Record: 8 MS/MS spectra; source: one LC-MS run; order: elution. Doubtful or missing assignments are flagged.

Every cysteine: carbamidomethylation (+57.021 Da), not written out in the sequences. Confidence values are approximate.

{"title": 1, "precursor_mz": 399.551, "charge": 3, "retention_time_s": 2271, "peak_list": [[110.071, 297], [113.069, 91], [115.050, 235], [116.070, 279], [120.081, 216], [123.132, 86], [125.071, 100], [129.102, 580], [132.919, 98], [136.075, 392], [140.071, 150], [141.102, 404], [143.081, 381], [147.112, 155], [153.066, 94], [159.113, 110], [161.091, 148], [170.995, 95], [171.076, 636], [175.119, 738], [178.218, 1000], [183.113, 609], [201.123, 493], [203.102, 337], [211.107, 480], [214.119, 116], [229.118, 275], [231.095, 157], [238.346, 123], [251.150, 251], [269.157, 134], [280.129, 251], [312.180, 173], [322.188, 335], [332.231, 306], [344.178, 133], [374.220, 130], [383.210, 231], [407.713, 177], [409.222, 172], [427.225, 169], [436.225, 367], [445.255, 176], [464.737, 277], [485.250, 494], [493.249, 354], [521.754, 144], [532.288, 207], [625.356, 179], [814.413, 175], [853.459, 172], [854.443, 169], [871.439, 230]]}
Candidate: TEIDLK[GG]AHR
Match confidence: 99%
Not ruled out: none close
From protein: E3 ubiquitin-protein ligase ZNF598 (ZNF598, Q86UK7); Location: 258-266
Marked peaks: 110.071 -> imm. H, 175.119 -> y1, 203.102 -> a2, 231.095 -> b2, 312.180 -> y2, 344.178 -> b3, 383.210 -> y3, 407.713 -> b6^2+, 427.225 -> y6^2+, 625.356 -> y4, 814.413 -> b6, 853.459 -> y6

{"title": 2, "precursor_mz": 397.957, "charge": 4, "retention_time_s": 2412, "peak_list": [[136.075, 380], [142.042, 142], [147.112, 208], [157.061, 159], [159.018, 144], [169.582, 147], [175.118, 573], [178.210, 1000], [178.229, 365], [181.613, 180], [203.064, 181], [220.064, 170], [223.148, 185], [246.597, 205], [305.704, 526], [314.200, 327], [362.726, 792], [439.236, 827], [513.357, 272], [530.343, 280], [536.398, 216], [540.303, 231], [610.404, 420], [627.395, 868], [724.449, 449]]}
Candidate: KFSAGGDSDPPLK[GG]R
Match confidence: 90%
Not ruled out: none close
From protein: Zinc finger CCCH domain-containing protein 11A (ZC3H11A, O75152); Location: 288-301
Marked peaks: 175.118 -> y1, 314.200 -> y4^2+, 362.726 -> y5^2+, 530.343 -> y3, 627.395 -> y4, 724.449 -> y5

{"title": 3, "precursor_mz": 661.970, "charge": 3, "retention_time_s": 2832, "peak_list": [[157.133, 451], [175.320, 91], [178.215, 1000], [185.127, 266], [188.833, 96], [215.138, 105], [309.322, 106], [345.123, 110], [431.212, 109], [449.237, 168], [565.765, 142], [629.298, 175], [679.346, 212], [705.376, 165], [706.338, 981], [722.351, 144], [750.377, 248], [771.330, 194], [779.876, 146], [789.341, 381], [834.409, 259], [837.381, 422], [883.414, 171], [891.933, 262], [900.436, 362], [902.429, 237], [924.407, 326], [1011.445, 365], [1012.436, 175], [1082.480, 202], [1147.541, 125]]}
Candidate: GK[GG]GEDSTLASSMGEATNSK
Match confidence: 90%
Not ruled out: none close
From protein: Helicase ARIP4 (RAD54L2, Q9Y4B4); Location: 664-682
Marked peaks: 157.133 -> internal LA-28, 185.127 -> internal LA, 215.138 -> internal TL, 449.237 -> y4, 706.338 -> y7, 771.330 -> b7-18, 789.341 -> b7, 837.381 -> y8, 902.429 -> b8, 924.407 -> y9, 1011.445 -> y10, 1082.480 -> y11

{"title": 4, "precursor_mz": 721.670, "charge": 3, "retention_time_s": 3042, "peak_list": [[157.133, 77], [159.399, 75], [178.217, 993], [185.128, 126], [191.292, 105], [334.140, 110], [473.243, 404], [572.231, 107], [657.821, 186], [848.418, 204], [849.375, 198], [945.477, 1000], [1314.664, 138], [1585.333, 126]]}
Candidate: IAFDAESDPSNAPGSGTEK[GG]R
Match confidence: 60%
Not ruled out: anything else (prob. 40%)
Marked peaks: 157.133 -> a2, 185.128 -> b2, 334.140 -> internal AFD, 473.243 -> y8^2+, 657.821 -> y12^2+, 848.418 -> y7, 849.375 -> b8, 945.477 -> y8, 1314.664 -> y12

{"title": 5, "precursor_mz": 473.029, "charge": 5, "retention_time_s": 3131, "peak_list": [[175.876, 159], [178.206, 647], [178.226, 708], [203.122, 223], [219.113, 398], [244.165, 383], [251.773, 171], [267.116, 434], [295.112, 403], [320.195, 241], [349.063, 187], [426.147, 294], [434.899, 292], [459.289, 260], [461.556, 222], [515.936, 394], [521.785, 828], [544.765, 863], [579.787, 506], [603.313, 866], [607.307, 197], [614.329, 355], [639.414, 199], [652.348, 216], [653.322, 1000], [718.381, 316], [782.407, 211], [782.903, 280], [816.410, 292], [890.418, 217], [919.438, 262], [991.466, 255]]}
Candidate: YMMVDSAEDQK[GG]IHRPMAPK
Match confidence: 60%
Not ruled out: anything else (prob. 40%)
Marked peaks: 244.165 -> y2, 267.116 -> a2, 295.112 -> b2, 426.147 -> b3, 782.407 -> y12^2+, 782.903 -> y12^2+ isotope

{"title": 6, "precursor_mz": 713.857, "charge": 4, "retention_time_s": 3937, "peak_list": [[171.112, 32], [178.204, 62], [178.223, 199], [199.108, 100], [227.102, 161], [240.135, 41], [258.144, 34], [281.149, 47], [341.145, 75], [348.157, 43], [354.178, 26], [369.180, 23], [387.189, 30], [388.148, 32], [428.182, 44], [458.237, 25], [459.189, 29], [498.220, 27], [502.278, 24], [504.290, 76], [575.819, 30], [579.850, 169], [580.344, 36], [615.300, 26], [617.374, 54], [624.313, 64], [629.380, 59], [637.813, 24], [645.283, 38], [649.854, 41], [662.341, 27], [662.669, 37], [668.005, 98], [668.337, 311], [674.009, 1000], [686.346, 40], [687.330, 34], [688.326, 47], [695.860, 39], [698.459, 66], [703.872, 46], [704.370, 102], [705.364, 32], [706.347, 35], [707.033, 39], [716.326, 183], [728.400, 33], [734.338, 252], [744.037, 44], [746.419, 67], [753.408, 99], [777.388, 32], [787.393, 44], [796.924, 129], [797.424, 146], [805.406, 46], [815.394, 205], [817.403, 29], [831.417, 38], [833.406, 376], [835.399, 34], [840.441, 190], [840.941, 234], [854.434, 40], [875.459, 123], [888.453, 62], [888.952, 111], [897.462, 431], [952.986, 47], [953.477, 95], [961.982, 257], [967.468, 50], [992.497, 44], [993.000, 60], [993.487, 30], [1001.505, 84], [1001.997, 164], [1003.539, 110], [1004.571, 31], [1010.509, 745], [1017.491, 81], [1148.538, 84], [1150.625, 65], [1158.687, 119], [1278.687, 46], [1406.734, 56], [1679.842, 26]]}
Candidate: EKEEFAVPENSSVQQFKEEISK[GG]R
Match confidence: 99%
Not ruled out: none close
From protein: Ubiquilin-1 (UBQLN1, Q9UMX0); Location: 46-68
Marked peaks: 171.112 -> internal AV, 199.108 -> internal PE-28, 227.102 -> internal PE, 240.135 -> b2-18, 258.144 -> b2, 341.145 -> internal PEN, 348.157 -> internal EFA, 369.180 -> b3-18, 387.189 -> b3, 498.220 -> b4-18, 502.278 -> y7^2+, 504.290 -> y3, 575.819 -> y8^2+, 617.374 -> y4, 645.283 -> b5-18, 674.009 -> y16^3+, 703.872 -> y10^2+, 707.033 -> y17^3+, 716.326 -> b6-18, 728.400 -> y5-18, 734.338 -> b6, 746.419 -> y5, 753.408 -> y11^2+, 796.924 -> y12^2+, 797.424 -> y12^2+ isotope, 805.406 -> a7, 815.394 -> b7-18, 833.406 -> b7, 840.441 -> y13^2+, 840.941 -> y13^2+ isotope, 875.459 -> y6, 888.453 -> y14-18^2+, 888.952 -> y14-17^2+, 897.462 -> y14^2+, 952.986 -> y15-18^2+, 953.477 -> y15-17^2+, 961.982 -> y15^2+, 1001.505 -> y16-18^2+, 1001.997 -> y16-17^2+, 1010.509 -> y16^2+, 1150.625 -> y8, 1278.687 -> y9, 1406.734 -> y10

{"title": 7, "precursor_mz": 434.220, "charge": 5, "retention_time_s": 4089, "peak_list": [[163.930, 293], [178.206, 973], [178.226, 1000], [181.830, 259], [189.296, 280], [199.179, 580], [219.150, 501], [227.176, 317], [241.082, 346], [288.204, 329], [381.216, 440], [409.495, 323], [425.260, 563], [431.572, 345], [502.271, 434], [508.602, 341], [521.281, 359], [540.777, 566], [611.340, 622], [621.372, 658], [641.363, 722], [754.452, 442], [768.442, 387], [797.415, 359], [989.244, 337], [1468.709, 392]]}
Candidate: EEDLTEK[GG]KPWWWHLR
Match confidence: 55%
Not ruled out: EEDLTEKK[GG]PWWWHLR (prob. 35%)
Same sequence; the site is what is uncertain.
From protein: Cystathionine beta-synthase (CBS, P35520); Location: 399-413
Marked peaks for the first candidate: 241.082 -> b2-18, 288.204 -> y2, 425.260 -> y3, 540.777 -> y7^2+, 611.340 -> y4, 797.415 -> y5

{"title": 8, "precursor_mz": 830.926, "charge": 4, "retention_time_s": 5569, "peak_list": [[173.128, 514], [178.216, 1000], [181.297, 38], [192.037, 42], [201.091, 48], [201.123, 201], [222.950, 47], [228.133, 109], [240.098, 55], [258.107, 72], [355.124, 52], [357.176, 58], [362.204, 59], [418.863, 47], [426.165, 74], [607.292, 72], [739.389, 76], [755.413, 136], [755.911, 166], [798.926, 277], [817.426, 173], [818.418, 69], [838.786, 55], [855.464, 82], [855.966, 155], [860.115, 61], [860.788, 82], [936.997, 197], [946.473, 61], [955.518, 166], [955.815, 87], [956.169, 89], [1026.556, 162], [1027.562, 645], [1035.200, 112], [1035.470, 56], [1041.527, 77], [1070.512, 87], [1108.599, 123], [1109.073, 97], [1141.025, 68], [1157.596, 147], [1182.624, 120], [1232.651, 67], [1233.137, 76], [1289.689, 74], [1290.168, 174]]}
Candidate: SIEQDAVNTFTK[GG]YISPDAAKPIPITEAMR
Match confidence: 90%
Not ruled out: none close
From protein: A-kinase anchor protein 10, mitochondrial (AKAP10, O43572); Location: 293-321
Marked peaks: 173.128 -> a2, 201.123 -> b2, 240.098 -> internal EQ-18, 258.107 -> internal EQ, 607.292 -> y5, 739.389 -> y19^3+, 755.413 -> y14^2+, 755.911 -> y14^2+ isotope, 798.926 -> y15^2+, 817.426 -> y7, 855.464 -> y16^2+, 855.966 -> y16^2+ isotope, 860.115 -> y22^3+, 936.997 -> y17^2+, 946.473 -> b16-17^2+, 1027.562 -> y9, 1108.599 -> y19^2+, 1232.651 -> y21^2+, 1289.689 -> y22^2+

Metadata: The biological material was derived from Homo sapiens. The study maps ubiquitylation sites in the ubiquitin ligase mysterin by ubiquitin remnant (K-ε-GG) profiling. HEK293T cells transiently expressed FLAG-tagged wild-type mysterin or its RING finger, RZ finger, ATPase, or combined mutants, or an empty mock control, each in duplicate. Experimental condition: strain: HEK293T; material: cells; genotype: mysterin RING finger mutant (H4014N) overexpression; extract: K-ε-GG ubiquitin remnant peptide enrichment. Peptides were produced with trypsin as the protease. The fragmentation method was HCD, and the measurements were made on Orbitrap Fusion Lumos.